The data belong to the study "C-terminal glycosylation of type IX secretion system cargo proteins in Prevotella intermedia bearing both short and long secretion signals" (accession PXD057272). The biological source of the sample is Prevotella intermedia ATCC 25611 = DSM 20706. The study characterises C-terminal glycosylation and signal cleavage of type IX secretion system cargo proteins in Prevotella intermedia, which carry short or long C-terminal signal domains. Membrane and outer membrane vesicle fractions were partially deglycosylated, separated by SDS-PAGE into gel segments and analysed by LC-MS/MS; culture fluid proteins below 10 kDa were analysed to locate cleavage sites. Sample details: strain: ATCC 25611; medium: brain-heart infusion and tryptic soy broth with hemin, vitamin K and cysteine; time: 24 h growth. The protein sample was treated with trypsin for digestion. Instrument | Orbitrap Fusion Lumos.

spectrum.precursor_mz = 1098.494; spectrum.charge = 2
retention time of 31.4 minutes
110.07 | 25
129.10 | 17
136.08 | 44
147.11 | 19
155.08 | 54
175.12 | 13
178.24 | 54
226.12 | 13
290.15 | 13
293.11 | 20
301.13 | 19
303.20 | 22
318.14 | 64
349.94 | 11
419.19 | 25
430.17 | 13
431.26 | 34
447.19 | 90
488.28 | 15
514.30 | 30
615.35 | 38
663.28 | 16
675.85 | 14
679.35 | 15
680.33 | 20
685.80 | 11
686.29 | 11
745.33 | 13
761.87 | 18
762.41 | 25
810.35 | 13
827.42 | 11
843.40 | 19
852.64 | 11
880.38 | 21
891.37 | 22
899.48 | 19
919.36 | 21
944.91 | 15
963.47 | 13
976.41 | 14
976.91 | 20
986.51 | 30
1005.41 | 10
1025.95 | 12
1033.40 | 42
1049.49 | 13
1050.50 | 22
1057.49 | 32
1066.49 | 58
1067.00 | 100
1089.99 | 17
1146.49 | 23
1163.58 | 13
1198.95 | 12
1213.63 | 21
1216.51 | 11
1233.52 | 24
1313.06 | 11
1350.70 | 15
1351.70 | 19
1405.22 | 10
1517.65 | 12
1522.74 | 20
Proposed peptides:
  (+26.02)-AGYEYGDHNLSHFTM(+15.99)GAGVK (probable)
Calculated mass: 2194.9742 Da | Intensity explained: 68% | Cleavages seen: 12 of 19 | Precursor neutral mass: 2194.973 Da | Residues whose order the peaks leave open: A1-G2, Y5-H8, T14-M15, G16-A17, G18-V19
Assignments: 147.11 is y1 +K, 303.20 is y3 +GV, 431.26 is y5 +GA, 679.35 is y7 +TM(+15.99), 963.47 is y9 +HF, 1050.50 is y10 +S, 1163.58 is y11 +L, 155.08 is b2 +(+26.02)-AG, 318.14 is b3 +Y, 447.19 is b4 +E, 919.36 is b8, 1033.40 is b9 +N, 1146.49 is b10 +L, 1233.52 is b11 +S, 685.80 is b12^2 +H, 1517.65 is b13 +F, 129.10 is y1-H2O, 514.30 is y6-CH4SO, 615.35 is y7-CH4SO, 762.41 is y8-CH4SO, 899.48 is y9-CH4SO, 986.51 is y10-CH4SO, 1213.63 is y12-CH4SO, 1350.70 is y13-CH4SO, 1522.74 is y15-CH4SO, 290.15 is a3, 419.19 is a4, 891.37 is a8, 1005.41 is a9, 1066.49 is p-CH4SO^2, 1089.99 is p-NH3^2, 110.07 is imm H, 136.08 is imm Y, 1067.00 is p-CH4SO^2 isotope, 1351.70 is y13-CH4SO isotope